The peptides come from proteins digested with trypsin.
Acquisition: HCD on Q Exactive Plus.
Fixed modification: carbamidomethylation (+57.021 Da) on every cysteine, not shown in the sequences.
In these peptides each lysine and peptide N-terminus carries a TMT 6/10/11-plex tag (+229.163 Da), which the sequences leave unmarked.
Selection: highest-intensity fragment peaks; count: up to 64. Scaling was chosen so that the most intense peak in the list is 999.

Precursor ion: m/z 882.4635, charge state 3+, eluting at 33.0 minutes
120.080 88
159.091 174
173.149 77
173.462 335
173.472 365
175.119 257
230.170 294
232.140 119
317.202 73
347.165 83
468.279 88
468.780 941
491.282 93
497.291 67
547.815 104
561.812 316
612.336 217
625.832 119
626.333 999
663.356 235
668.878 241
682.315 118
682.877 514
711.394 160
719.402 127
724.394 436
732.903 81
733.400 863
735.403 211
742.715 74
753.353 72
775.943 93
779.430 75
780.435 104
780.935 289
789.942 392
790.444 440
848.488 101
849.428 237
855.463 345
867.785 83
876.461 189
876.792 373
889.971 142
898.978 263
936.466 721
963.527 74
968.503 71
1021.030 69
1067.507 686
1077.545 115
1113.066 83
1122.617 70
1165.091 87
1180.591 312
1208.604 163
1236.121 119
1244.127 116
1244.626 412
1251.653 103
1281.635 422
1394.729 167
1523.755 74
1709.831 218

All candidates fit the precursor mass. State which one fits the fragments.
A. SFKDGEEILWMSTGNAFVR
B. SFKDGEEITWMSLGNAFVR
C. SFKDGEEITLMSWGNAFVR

C, which is SFKDGEEITLMSWGNAFVR. Matched b and y ions: 18 for A, 20 for B and 25 for C.

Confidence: very strong, 99%
Ions assigned: 120.080 is imm F, 159.091 is imm W, 175.119 is y1, 230.170 is tag ion, 317.202 is b1, 468.780 is b4++, 497.291 is b5++, 561.812 is b6++, 626.333 is b7++, 663.356 is y6, 682.877 is b8++, 724.394 is b9-H2O++, 733.400 is b9++, 780.935 is b10-H2O++, 789.942 is b10++, 790.444 is b10++ M+1, 849.428 is y7, 855.463 is b11++, 876.461 is prec-H2O+++, 876.792 is prec-NH3+++, 889.971 is b12-H2O++, 898.978 is b12++, 936.466 is y8, 1067.507 is y9, 1077.545 is b15++, 1113.066 is b16++, 1122.617 is b6, 1165.091 is y18++, 1180.591 is y10, 1251.653 is b7, 1281.635 is y11, 1394.729 is y12, 1523.755 is y13, 1709.831 is y15